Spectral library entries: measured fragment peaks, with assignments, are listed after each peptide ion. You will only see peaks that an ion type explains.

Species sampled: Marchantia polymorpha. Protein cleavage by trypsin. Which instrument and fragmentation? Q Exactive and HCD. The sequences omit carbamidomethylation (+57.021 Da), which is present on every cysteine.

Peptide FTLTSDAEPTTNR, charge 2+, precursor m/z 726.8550
102.056 (13.1)(imm E) 120.081 (100.0)(imm F) 175.120 (12.3)(y1) 221.129 (18.5)(a2) 231.113 (28.2)(b2-18) 249.124 (19.1)(b2) 344.197 (19.6)(b3-18) 588.311 (45.6)(y5) 717.342 (15.7)(y6) 788.386 (21.0)(y7)
903.407 (12.1)(y8) 990.443 (24.4)(y9) 1091.484 (21.2)(y10) 1204.563 (11.9)(y11)
Reliability: 99%

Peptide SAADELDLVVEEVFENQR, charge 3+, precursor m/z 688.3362
102.056 (28.0)(imm E) 120.081 (37.4)(imm F) 131.082 (28.5)(a2) 159.077 (31.8)(b2) 175.119 (13.0)(y1) 199.144 (3.8)(internal-VV) 201.124 (15.9)(internal-LD-28) 229.119 (27.3)(internal-LD) 231.097 (4.0)(internal-EE-28) 241.082 (6.1)(internal-EE-18)
243.136 (5.4)(internal-EL) 259.093 (14.1)(internal-EE) 303.179 (6.8)(y2) 316.116 (5.4)(internal-ADE) 328.187 (6.4)(internal-DLV) 340.152 (5.0)(internal-DEL-18) 345.141 (4.3)(b4) 347.171 (9.1)(y5^2) 358.161 (19.9)(internal-DEL) 417.221 (25.4)(y3)
441.275 (4.2)(internal-LDLV) 456.174 (4.0)(b5-18) 473.189 (4.5)(internal-DELD) 474.187 (6.4)(b5) 529.235 (4.8)(y4-17) 546.263 (35.3)(y4) 587.269 (5.9)(b6) 676.308 (5.6)(y5-17) 684.286 (8.7)(b7-18) 693.332 (100.0)(y5)
702.292 (14.1)(b7) 792.400 (29.0)(y6) 797.369 (10.7)(b8-18) 815.377 (21.3)(b8) 896.435 (9.8)(b9-18) 914.446 (19.3)(b9) 921.444 (28.5)(y7) 1013.515 (4.4)(b10) 1032.473 (4.3)(y8-18) 1033.468 (5.1)(y8-17)
1050.485 (27.8)(y8) 1149.559 (19.1)(y9)
Reliability: 99%

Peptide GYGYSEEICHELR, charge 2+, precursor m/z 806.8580
102.055 (15.4)(imm E) 136.076 (70.6)(imm Y) 175.120 (28.8)(y1) 193.098 (100.0)(a2) 221.093 (40.8)(b2) 278.116 (50.7)(b3) 288.204 (42.8)(y2) 417.246 (17.4)(y3) 554.304 (20.4)(y4) 586.772 (19.9)(y9^2)
696.811 (25.0)(y11^2) 714.332 (37.0)(y5) 827.419 (34.6)(y6) 956.457 (29.1)(y7) 1172.543 (64.4)(y9)
Reliability: 99%

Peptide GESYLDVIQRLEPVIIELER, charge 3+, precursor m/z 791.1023
102.056 (5.4)(imm E) 136.076 (21.0)(imm Y) 159.077 (18.8)(a2) 169.135 (12.2)(internal-PV-28) 175.120 (9.7)(y1) 187.072 (31.8)(b2) 197.129 (13.4)(internal-PV) 223.109 (16.7)(internal-SY-28) 249.161 (3.1)(internal-YL-28) 251.103 (11.8)(internal-SY)
256.094 (11.4)(b3-18) 274.104 (14.8)(b3) 277.157 (2.9)(internal-YL) 310.214 (5.5)(internal-PVI) 399.238 (3.3)(y3-18) 409.172 (5.3)(a4) 417.248 (5.6)(y3) 419.157 (8.7)(b4-18) 437.166 (4.5)(b4) 479.215 (3.4)(internal-SYLD)
484.796 (11.8)(y8^2) 527.295 (4.0)(internal-QRLE) 546.294 (5.7)(y4) 581.300 (4.2)(b10^2) 659.372 (14.3)(y5) 683.910 (6.9)(y11^2) 747.940 (8.8)(y12^2) 748.440 (10.0)(y12^2 iso1) 764.342 (3.5)(b7) 772.460 (17.5)(y6)
804.482 (22.2)(y13^2) 804.982 (23.9)(y13^2 iso1) 854.016 (19.5)(y14^2) 871.540 (4.7)(y7) 911.530 (53.7)(y15^2) 968.072 (35.3)(y16^2) 968.578 (100.0)(y8) 1049.608 (10.0)(y17^2) 1093.117 (16.6)(y18^2) 1093.621 (24.8)(y18^2 iso1)
1097.609 (4.2)(y9) 1403.729 (9.2)(b12)
Reliability: 99%

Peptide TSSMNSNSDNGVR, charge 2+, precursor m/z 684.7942
104.055 (18.2)(imm M) 161.093 (38.4)(a2) 171.078 (24.2)(b2-18) 175.120 (37.9)(y1) 189.088 (34.6)(b2) 191.087 (24.8)(internal-SM-28) 219.081 (17.2)(internal-SM) 258.110 (68.9)(b3-18) 276.121 (36.6)(b3) 331.212 (13.7)(y3)
389.151 (14.1)(b4-18) 445.255 (32.1)(y4) 472.715 (13.6)(y9-18^2) 538.725 (9.2)(y10-17^2) 582.243 (11.7)(y11-17^2) 647.312 (44.7)(y6) 761.359 (49.3)(y7) 831.359 (12.6)(y8-17) 848.389 (81.9)(y8) 945.402 (27.9)(y9-17)
962.434 (100.0)(y9) 1180.498 (22.9)(y11)
Reliability: 99%